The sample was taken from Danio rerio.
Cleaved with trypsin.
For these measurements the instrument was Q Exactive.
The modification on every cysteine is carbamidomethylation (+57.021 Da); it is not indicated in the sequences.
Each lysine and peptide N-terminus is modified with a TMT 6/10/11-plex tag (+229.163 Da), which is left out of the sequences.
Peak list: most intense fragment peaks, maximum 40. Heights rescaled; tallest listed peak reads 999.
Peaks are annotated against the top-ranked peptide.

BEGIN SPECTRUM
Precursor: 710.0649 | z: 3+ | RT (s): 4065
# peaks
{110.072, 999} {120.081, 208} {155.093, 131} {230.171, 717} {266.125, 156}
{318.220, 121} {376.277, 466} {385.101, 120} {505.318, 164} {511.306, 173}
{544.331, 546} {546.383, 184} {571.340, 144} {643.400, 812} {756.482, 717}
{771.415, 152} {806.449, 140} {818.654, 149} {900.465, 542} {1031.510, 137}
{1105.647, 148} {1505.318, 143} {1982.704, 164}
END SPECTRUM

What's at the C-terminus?
Lysine (K)

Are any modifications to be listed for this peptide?
No, none.

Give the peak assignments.
376.28 is y1; 505.32 is y2; 806.45 is y5; 544.33 is b3; 643.40 is b4; 756.48 is b5; 511.31 is b7²⁺; 266.13 is int(HQ); 110.07 is imm(H); 230.17 is intact tag

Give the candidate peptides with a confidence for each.
VSQVLHQAVMSVDEK (prob. 99%)
Probably mixed in: NVQAEEMVEFSSGLK (3+), giving 546.38 is y3; 571.34 is b3; 900.47 is b6; 1031.51 is b7